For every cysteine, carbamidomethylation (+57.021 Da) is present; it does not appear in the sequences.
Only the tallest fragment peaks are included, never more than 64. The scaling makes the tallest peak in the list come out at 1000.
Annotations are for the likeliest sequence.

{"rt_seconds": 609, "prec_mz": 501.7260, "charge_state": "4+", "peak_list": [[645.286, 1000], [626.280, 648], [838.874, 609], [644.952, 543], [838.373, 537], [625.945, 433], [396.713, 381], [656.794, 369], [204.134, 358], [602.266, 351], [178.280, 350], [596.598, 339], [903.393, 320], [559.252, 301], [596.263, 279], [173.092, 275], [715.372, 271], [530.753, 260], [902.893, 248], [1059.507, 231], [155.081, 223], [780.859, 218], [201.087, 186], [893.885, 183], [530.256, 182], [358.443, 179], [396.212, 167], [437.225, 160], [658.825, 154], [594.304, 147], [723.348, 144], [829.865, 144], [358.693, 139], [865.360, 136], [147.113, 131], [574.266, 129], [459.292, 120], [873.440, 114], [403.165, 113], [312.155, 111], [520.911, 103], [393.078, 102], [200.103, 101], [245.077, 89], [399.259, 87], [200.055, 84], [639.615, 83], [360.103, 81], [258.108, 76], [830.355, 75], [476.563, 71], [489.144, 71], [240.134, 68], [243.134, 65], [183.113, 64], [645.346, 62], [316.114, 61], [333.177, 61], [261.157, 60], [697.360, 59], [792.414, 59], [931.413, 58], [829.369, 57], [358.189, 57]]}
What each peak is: 147.113 y1 +K, 204.134 y2 +G, 333.177 y3 +E, 715.372 y6 +PRE, 358.189 y6^2, 873.440 y8 +GT, 437.225 y8^2, 1059.507 y10 +GE, 530.256 y10^2, 594.304 y11^2 +K, 658.825 y12^2 +E, 723.348 y13^2 +E, 780.859 y14^2 +D, 520.911 y14^3, 838.373 y15^2 +D, 559.252 y15^3, 902.893 y16^2 +E, 602.266 y16^3, 625.945 y17^3 +A, 644.952 y18^3 +G, 200.103 b3 +AGA, 697.360 y6-18, 829.369 y15-18^2, 829.865 y15-17^2, 893.885 y16-18^2, 173.092 int. AE-28, 201.087 int. AE, 245.077 int. ED, 258.108 int. GAE, 316.114 int. AED, 360.103 int. EDD, 489.144 int. EDDE, 626.280 y17^3 M+1, 645.286 y18^3 M+1, 838.874 y15^2 M+1, 903.393 y16^2 M+1
Candidates:
* AGAEDDEEKGEGTPREEGK, confident, 99%
Modifications: none; Share of listed intensity explained: 67%; Bonds covered: 14 of 18; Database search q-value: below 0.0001; Species: Homo sapiens; Stretches of unproven order: G10-E11, G12-T13, P14-E16

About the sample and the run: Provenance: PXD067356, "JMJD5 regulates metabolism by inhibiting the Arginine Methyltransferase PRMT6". The study covers Homo sapiens and Mus musculus. Conditions of this sample: genotype: JMJD5 catalytically dead mutant. Digestion was done with trypsin. Instrument: Orbitrap Fusion Lumos, HCD.